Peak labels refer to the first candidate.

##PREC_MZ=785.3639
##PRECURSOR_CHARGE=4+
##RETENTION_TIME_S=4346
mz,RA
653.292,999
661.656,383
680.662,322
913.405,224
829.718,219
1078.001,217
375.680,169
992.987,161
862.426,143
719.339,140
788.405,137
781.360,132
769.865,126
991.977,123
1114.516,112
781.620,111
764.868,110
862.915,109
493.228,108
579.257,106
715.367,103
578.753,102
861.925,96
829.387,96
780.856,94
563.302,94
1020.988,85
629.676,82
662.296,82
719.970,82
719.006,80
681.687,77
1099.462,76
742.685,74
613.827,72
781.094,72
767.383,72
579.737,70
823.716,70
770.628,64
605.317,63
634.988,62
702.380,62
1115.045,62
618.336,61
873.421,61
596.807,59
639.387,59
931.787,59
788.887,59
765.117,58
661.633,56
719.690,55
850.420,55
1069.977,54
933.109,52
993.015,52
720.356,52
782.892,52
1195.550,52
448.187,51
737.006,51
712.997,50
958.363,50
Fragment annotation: 375.680 (b6(2+)) | 563.302 (y10(2+)) | 578.753 (b10(2+)) | 579.257 (b10(2+) isotope) | 605.317 (y11-17(2+)) | 613.827 (y11(2+)) | 653.292 (b5) | 661.656 (y16(3+)) | 680.662 (y17(3+)) | 719.006 (y18(3+)) | 719.339 (y18(3+) isotope) | 742.685 (y19(3+)) | 780.856 (precursor-18(4+)) | 781.094 (precursor-17(4+)) | 788.405 (y13(2+)) | 829.387 (y21(3+)) | 829.718 (y21(3+) isotope) | 861.925 (y14(2+)) | 862.426 (y14(2+) isotope) | 913.405 (b7) | 991.977 (y16(2+)) | 1078.001 (y18(2+)) | 1099.462 (b9)
Possible sequences:
1) KDDFFPYADGPYM[Oxidation]FW[Oxidation]TGYFSSRPALK [doubtful, 35%]
2) none of these [leaning, 65%]
Precursor neutral mass: 3137.426 Da

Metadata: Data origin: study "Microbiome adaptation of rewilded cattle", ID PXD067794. The sample comes from Bos taurus. The sample: material: feces; setting: rewilded free-ranging herd, forest and coastal foraging; extract: microbial cell protein, in-gel tryptic digest. The enzyme used for digestion was trypsin. Data acquired on timsTOF Pro.